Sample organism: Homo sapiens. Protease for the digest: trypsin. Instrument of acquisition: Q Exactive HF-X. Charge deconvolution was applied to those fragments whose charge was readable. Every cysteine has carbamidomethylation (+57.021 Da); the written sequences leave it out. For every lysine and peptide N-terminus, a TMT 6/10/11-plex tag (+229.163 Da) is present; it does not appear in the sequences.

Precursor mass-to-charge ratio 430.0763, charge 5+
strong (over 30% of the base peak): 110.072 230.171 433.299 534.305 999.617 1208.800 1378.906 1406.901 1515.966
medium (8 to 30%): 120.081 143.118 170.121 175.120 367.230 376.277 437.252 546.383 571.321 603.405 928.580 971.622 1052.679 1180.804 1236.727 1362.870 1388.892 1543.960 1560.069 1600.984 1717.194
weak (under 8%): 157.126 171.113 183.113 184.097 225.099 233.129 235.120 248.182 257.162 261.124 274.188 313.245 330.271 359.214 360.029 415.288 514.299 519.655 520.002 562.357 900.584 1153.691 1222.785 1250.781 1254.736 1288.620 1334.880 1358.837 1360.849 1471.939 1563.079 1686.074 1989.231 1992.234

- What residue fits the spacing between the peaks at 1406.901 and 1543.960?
  It works out to 137.059, which fits histidine (H) (residue mass 137.059).

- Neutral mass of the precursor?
  2145.345 Da, found by subtracting 1.00728 from the m/z and multiplying the difference by 5.

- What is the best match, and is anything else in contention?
  YKTKPTHGIGK (prob. 99%)

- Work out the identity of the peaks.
  1406.90 [b6]; 433.30 [y2]; 110.07 [H immonium]; 230.17 [intact tag]; 1515.97 [a7]; 1378.91 [a6]; 1208.80 [b4]; 1388.89 [b6-H2O]; 1600.98 [b8]; 143.12 [int GI-CO]; 603.41 [y4]; 1543.96 [b7]; 376.28 [y1]; 546.38 [y3]; 1180.80 [a4]; 415.29 [y2-H2O]; 171.11 [int GI]

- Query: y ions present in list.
  y1, y2, y3 and y4.

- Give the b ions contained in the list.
  b4, b6, b7 and b8.

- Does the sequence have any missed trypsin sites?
  The missed-cleavage count is 1, with no cut after K2.